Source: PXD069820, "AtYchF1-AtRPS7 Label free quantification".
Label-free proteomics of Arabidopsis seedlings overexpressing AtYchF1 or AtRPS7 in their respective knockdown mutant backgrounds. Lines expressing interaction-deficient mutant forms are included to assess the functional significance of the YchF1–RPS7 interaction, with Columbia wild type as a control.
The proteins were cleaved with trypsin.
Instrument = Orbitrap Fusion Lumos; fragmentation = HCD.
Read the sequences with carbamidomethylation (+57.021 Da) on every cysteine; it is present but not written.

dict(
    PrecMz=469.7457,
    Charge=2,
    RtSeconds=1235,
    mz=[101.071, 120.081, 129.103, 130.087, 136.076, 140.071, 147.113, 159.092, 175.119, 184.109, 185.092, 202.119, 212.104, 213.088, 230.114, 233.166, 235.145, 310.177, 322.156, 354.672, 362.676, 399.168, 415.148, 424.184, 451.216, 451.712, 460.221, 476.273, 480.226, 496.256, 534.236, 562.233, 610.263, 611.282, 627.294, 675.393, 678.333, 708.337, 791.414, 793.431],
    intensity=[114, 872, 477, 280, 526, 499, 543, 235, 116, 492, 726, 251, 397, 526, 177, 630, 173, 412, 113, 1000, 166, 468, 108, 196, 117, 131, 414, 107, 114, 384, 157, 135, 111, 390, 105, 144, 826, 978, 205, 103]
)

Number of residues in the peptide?
Its length is 8 residues.

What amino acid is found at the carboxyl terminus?
Lysine, written K.

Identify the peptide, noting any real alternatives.
FLSDETVK
Confidence in the match: 0.99
Runners-up: none

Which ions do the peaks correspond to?
120.081 [F immonium], 678.333 [y_6], 233.166 [a_2], 147.113 [y_1], 129.103 [y_1-H2O], 130.087 [y_1-NH3], 791.414 [y_7], 476.273 [y_4]

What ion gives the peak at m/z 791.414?
You are looking at y_7 at m/z 791.414, which corresponds to the last 7 residues (LSDETVK), charge 1+.

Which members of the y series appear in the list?
y1, y4, y6 and y7.

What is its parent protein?
Glutathione S-transferase U16 (GSTU16, Q9XIF8), residues 200 to 207 (not unique: other genes encoding it, 4).